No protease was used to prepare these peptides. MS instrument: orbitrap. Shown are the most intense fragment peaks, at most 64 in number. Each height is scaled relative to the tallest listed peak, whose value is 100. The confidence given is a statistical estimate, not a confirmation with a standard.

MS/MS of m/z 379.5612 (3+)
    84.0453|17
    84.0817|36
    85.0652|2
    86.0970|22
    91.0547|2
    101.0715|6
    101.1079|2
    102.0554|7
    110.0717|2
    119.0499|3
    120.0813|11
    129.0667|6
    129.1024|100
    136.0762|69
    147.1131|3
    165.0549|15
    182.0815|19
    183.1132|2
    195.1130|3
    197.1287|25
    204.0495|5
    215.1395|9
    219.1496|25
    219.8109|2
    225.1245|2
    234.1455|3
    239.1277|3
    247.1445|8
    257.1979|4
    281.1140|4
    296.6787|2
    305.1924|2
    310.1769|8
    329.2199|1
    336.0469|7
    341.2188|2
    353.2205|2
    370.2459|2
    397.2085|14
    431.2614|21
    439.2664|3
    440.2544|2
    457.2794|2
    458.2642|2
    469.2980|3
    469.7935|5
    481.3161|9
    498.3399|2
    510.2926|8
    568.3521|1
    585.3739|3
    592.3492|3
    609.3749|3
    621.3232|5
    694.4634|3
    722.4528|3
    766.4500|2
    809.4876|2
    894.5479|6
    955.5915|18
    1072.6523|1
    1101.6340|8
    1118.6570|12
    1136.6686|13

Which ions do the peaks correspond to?
84.0453 = imm E-H2O; 84.0817 = imm K-NH3; 86.0970 = imm L/I; 101.0715 = imm Q; 101.1079 = imm K; 102.0554 = a1; 136.0762 = imm Y; 182.0815 = y1; 215.1395 = a2; 225.1245 = b2-H2O; 305.1924 = b5-H2O^2; 310.1769 = y2; 329.2199 = int. LSK; 353.2205 = b3-H2O; 370.2459 = int. KQL; 397.2085 = y3; 439.2664 = y7-NH3^2; 457.2794 = int. KQLS; 469.2980 = b8-H2O^2; 481.3161 = b4-H2O; 498.3399 = int. IKKQ; 510.2926 = y4; 609.3749 = b5-H2O; 621.3232 = y5-NH3; 722.4528 = b6-H2O; 766.4500 = y6; 809.4876 = b7-H2O; 894.5479 = y7; 955.5915 = b8; 1136.6686 = p

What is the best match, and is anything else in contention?
EIKKQLSKY - 0.99

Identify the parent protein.
Zinc transporter ZIP6 (SLC39A6, Q13433), residues 465 to 473.